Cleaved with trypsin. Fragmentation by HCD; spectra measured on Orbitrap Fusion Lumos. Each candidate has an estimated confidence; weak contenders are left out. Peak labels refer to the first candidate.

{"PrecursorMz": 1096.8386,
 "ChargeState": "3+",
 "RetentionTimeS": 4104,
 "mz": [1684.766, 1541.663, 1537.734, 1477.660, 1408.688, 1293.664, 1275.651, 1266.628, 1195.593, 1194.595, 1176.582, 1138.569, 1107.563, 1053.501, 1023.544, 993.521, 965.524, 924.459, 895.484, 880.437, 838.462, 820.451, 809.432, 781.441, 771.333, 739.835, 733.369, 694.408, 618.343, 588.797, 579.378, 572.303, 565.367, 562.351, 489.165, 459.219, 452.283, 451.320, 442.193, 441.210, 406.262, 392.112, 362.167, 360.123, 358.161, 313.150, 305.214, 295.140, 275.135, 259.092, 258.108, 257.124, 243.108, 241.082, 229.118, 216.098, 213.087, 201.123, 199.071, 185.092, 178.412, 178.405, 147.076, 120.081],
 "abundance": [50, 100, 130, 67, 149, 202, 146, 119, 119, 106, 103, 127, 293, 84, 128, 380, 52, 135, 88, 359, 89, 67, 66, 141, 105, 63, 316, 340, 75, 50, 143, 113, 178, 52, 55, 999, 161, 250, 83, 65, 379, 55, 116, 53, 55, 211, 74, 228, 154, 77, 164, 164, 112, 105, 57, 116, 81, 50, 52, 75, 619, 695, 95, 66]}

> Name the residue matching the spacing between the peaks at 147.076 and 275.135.
The observed gap, 128.059, agrees with the residue mass of glutamine (Q), 128.059.

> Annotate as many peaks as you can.
147.076	y1
275.135	y2
362.167	y3
459.219	y4
572.303	y5
406.262	b1
618.343	b3
733.369	b4
880.437	b5
993.521	b6
1107.563	b7
1194.595	b8
1293.664	b9
1408.688	b10
1537.734	b11
1684.766	b12
257.124	y2-18
258.108	y2-17
441.210	y4-18
442.193	y4-17
1176.582	b8-18
1275.651	b9-18
965.524	a6
185.092	internal-PS
213.087	internal-PD
216.098	internal-QS
243.108	internal-NQ
295.140	internal-PSQ-18
313.150	internal-PSQ
392.112	internal-DEM(ox)
120.081	imm F
305.214	intact tag
1195.593	b8 isotope

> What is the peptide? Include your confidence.
1. (tmtpro)-TPDDFLNSVDEM(ox)DTGDTINQSTLPSQQ | 99%

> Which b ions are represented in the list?
b1, b3, b4, b5, b6, b7, b8, b9, b10, b11 and b12.

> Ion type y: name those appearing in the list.
y1, y2, y3, y4 and y5.

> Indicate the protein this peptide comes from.
Transcriptional coactivator YAP1 (YAP1, P46937), residues 412 to 438.